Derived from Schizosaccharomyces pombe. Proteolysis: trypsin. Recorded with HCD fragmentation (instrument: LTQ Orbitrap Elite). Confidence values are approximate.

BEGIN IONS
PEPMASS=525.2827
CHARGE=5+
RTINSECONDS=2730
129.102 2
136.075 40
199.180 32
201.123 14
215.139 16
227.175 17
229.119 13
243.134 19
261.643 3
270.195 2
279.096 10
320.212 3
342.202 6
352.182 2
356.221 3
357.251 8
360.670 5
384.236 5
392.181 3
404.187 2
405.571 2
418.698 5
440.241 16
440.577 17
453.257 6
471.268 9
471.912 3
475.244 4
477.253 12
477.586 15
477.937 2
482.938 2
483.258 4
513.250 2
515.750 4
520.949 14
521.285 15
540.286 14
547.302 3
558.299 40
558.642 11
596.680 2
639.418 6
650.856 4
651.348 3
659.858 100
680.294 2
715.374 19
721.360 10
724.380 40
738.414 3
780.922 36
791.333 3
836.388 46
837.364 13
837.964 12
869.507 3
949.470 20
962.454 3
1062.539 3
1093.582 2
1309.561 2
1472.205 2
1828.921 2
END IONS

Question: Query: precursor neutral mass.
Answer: It comes to 2621.377 Da, via (m/z − 1.00728) × 5.

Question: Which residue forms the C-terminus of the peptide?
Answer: K (lysine).

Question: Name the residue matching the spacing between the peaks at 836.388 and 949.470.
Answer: A residue mass of 113.084, that of leucine or isoleucine (L/I), matches the observed gap of 113.082.

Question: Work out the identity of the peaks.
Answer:
357.251: y3
639.418: y6
320.212: y6++
869.507: y8
547.302: y10++
659.858: y12++
440.241: y12+++
724.380: y13++
483.258: y13+++
780.922: y14++
520.949: y14+++
558.642: y15+++
270.195: b2
384.236: b3
471.268: b4
558.299: b5
721.360: b6
836.388: b7
418.698: b7++
949.470: b8
475.244: b8++
129.102: y1-H2O
650.856: y12-H2O++
651.348: y12-NH3++
715.374: y13-H2O++
453.257: b4-H2O
540.286: b5-H2O
352.182: b6-H2O++
199.180: internal LL-CO
201.123: internal DL-CO
215.139: internal IE-CO
227.175: internal LL
229.119: internal DL
243.134: internal IE
279.096: internal YD
342.202: internal DLL
356.221: internal LIE
392.181: internal YDL
680.294: internal PQSHET
136.075: imm Y
440.577: y12+++ M+1
521.285: y14+++ M+1

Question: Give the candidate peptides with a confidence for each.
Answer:
#1 RLNSSYDLLIEPQSHETPGKPLK - 0.99

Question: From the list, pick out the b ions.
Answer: b2, b3, b4, b5, b6, b7 and b8.

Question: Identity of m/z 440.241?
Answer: The peak at m/z 440.241 is the ion y12+++, which here means the last 12 residues (PQSHETPGKPLK), charge 3+.

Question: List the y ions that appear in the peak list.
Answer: y3, y6, y8, y10, y12, y13, y14 and y15.

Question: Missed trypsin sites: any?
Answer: 1 (after R1).